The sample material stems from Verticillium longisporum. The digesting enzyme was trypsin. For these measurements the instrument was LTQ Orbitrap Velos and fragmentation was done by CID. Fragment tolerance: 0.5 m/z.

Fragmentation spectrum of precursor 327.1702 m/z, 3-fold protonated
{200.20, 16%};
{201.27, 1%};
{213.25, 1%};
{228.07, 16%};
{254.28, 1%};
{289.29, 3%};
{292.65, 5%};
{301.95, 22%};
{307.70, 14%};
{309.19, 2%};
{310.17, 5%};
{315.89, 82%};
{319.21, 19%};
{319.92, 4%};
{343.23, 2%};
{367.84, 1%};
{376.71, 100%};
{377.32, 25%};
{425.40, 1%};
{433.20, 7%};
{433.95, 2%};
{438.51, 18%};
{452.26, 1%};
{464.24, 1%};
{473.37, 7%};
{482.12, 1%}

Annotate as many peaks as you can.
| m/z | ion |
|---|---|
| 319.21 | y5++ |
| 376.71 | y6++ |
| 433.20 | y7++ |
| 289.29 | y7+++ |
| 228.07 | b2 |
| 343.23 | b3 |
| 200.20 | a2 |

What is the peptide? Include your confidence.
NIDPDHLR (near certain)

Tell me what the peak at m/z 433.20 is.
The signal at m/z 433.20 corresponds to y7++, namely the last 7 residues (IDPDHLR), charge 2+.

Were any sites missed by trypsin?
No site was missed.

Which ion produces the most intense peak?
m/z 376.71 is labelled y6++, which refers to the last 6 residues (DPDHLR), charge 2+.